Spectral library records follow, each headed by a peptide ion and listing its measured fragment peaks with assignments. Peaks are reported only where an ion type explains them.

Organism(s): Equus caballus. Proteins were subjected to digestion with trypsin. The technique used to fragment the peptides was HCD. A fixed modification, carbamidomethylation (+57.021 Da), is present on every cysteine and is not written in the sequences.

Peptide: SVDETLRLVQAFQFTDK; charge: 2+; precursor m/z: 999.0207
147.113 (854) y1
159.113 (762) a2
187.108 (262) b2
221.128 (295) int FT-CO
244.130 (253) y2-H2O
245.076 (117) int DE
249.123 (323) int FT
262.139 (1000) y2
276.134 (532) int FQ
363.187 (965) y3
492.243 (281) y4-H2O
510.256 (858) y4
571.313 (183) b10^2+
606.833 (220) b11^2+
620.299 (204) y5-H2O
621.289 (246) y5-NH3
638.310 (264) y5
785.380 (306) y6
801.404 (368) b7
848.459 (239) y14^2+
856.425 (257) y7
886.498 (194) a8
914.499 (253) b8
967.458 (200) y8-NH3
990.513 (230) p-NH3^2+
1013.565 (852) b9
1113.624 (227) a10
1141.622 (721) b10
1184.661 (360) a11
1196.630 (206) y10
1212.659 (883) b11
1331.738 (668) a12
1359.734 (870) b12
1459.789 (507) a13
1487.788 (826) b13
1606.867 (644) a14
1634.863 (227) b14
1850.924 (260) b16
Est. probability: 99%

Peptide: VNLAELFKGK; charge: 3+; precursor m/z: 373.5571
147.113 (147) y1
186.123 (262) a2
187.108 (53) y2-NH3
197.092 (269) b2-NH3
204.134 (818) y2
214.119 (464) b2
299.172 (180) int NLA
314.171 (581) int LAE
332.229 (795) y3
352.210 (309) y6-H2O^2+
396.734 (46) y7^2+
446.278 (50) int LFKG
458.269 (86) b8^2+
461.238 (120) int AELF
479.298 (875) y4
592.382 (710) y5
703.410 (276) y6-H2O
721.425 (681) y6
792.462 (1000) y7
915.539 (106) b8
Est. probability: 99%

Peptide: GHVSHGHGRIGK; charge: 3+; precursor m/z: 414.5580
147.113 (57) y1
167.093 (357) a2
186.125 (26) y2-H2O
195.088 (1000) b2
197.103 (42) int SH-CO
209.140 (47) int HV-CO
225.099 (179) int SH
237.135 (34) int HV
252.109 (31) int GHG
282.119 (46) int SHG
294.157 (51) b3
334.202 (43) y6^2+
362.715 (56) y7^2+
381.189 (56) b4
395.552 (52) y11^3+
431.243 (124) y8^2+
474.760 (108) y9^2+
513.317 (47) y5-NH3
530.340 (259) y5
667.400 (199) y6
724.424 (399) y7
Est. probability: 99%